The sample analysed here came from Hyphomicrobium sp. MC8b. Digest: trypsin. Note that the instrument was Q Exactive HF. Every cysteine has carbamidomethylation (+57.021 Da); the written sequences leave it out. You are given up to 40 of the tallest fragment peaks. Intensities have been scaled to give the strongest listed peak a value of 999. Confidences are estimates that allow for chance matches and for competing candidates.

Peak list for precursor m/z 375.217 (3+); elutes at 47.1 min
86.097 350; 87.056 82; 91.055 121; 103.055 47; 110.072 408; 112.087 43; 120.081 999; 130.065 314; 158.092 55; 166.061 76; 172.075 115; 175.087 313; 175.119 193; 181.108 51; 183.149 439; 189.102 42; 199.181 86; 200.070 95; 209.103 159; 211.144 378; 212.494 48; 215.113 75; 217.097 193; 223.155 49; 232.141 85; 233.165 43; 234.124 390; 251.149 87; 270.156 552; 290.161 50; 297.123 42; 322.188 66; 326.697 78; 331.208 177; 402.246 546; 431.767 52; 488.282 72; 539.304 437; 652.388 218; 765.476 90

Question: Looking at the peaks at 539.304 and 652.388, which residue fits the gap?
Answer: Subtraction gives 113.084, which matches the residue mass of leucine or isoleucine (L/I) (113.084).

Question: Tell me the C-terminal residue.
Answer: That is arginine (R).

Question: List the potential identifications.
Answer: NFPLIHAVGR 99%

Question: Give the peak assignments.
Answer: 120.081 = imm. F | 270.156 = y5(2+) | 402.246 = y4 | 183.149 = PL-28 internal | 539.304 = y5 | 110.072 = imm. H | 234.124 = a2 | 211.144 = PL internal | 86.097 = imm. L/I | 652.388 = y6 | 175.119 = y1 | 331.208 = y3 | 209.103 = HA internal | 765.476 = y7 | 251.149 = IH internal | 232.141 = y2 | 87.056 = a1 | 326.697 = y6(2+) | 215.113 = y2-17 | 322.188 = IHA internal | 158.092 = y1-17 | 431.767 = y8(2+) | 181.108 = HA-28 internal | 223.155 = IH-28 internal | 112.087 = imm. R-17

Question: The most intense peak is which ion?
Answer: Peak m/z 120.081 -> imm. F: the immonium ion of phenylalanine.

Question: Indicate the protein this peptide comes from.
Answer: Leucyl aminopeptidase (SAMN04488557_0459, A0A1I7MVG0, Hyphomicrobium facile), residues 205 to 214.

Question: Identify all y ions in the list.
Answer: y1, y2, y3, y4, y5, y6, y7 and y8.

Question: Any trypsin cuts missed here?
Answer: There are none.